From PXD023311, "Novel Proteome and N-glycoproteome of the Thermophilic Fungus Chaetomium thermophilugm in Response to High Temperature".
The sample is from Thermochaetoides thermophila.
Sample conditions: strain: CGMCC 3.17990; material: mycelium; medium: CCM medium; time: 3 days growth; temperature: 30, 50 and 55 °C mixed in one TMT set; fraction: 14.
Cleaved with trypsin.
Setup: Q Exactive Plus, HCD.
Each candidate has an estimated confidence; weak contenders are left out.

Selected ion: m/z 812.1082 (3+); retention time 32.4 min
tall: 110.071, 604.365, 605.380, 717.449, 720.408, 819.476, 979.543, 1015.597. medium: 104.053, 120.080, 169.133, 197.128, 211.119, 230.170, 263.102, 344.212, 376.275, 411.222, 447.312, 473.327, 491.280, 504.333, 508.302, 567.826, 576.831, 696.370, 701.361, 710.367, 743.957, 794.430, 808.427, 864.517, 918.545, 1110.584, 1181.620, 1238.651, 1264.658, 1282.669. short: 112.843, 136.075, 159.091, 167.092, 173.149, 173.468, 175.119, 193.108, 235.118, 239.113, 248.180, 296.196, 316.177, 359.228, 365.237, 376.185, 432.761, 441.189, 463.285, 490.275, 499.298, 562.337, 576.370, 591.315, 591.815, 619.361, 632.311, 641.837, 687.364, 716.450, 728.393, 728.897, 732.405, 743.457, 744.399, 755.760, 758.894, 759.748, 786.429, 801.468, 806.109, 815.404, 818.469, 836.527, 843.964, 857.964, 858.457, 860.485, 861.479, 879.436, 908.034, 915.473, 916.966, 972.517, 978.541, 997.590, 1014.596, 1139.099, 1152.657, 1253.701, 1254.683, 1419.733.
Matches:
1. (+229.16)-NFLLFDMATHPVVDTGAK(+229.16) 99%
Mods: a TMT 6/10/11-plex tag on the N-terminus and a TMT 6/10/11-plex tag on K18 | Precursor error: -4.3 ppm | Backbone bonds with an ion: 17 of 17 | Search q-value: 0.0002 | Source protein: Vacuolar protein sorting-associated protein 74 (CTHT_0017380, G0S2I8) | Residues: 206-223 | Neutral mass: 2433.303 Da
Fragment matches: 376.28 y1, 447.31 y2, 504.33 y3, 605.38 y4, 720.41 y5, 819.48 y6, 918.55 y7, 1015.60 y8, 508.30 y8(2+), 1152.66 y9, 576.83 y9(2+), 1253.70 y10, 728.39 y12(2+), 972.52 y16(2+), 344.21 b1, 491.28 b2, 604.37 b3, 717.45 b4, 864.52 b5, 979.54 b6, 1110.58 b7, 1181.62 b8, 1282.67 b9, 1419.73 b10, 710.37 b10(2+), 758.89 b11(2+), 808.43 b12(2+), 857.96 b13(2+), 915.47 b14(2+), 801.47 y6-H2O, 997.59 y8-H2O, 499.30 y8-H2O(2+), 567.83 y9-H2O(2+), 1264.66 b9-H2O, 701.36 b10-H2O(2+), 463.29 a2, 576.37 a3, 836.53 a5, 806.11 prec-H2O(3+), 169.13 int PV-CO, 197.13 int PV, 211.12 int TH-CO, 235.12 int HP, 239.11 int TH, 263.10 int FD, 296.20 int PVV, 376.19 int LFD, 411.22 int PVVD, 441.19 int MATH, 104.05 immonium M, 110.07 immonium H, 120.08 immonium F, 230.17 cleaved tag, 728.90 y12(2+) iso1